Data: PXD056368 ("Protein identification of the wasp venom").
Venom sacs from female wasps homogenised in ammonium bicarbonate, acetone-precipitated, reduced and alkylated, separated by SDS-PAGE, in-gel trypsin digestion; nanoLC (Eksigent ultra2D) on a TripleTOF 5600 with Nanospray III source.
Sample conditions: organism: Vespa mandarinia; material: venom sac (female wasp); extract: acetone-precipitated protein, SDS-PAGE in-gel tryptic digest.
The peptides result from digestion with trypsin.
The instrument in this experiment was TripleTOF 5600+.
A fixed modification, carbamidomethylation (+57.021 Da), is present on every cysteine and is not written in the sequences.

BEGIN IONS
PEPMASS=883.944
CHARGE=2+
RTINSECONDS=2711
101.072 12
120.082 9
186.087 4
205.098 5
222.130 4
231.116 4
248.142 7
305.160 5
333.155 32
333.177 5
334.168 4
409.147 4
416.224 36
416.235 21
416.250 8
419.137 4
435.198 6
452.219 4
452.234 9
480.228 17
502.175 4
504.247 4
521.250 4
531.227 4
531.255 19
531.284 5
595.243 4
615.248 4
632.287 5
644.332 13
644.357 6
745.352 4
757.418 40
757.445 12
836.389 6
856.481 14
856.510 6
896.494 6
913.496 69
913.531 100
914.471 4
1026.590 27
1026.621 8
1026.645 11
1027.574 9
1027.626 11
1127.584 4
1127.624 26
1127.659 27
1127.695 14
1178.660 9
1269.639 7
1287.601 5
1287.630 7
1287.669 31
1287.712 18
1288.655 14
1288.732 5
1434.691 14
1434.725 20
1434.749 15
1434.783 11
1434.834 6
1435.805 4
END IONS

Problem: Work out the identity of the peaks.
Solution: 101.072 immonium Q, 120.082 immonium F, 186.087 int. GQ, 205.098 b2, 305.160 a3, 333.155 b3, 416.224 y4, 480.228 b4, 531.255 y5, 644.332 y6, 757.418 y7, 836.389 b7-H2O, 856.481 y8, 896.494 y9-NH3, 913.496 y9, 1026.590 y10, 1127.659 y11, 1269.639 y12-H2O, 1287.669 y12, 1434.749 y13

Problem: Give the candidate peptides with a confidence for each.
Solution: FGQFCTIGVLLDSGPR
Confidence in the match: 0.99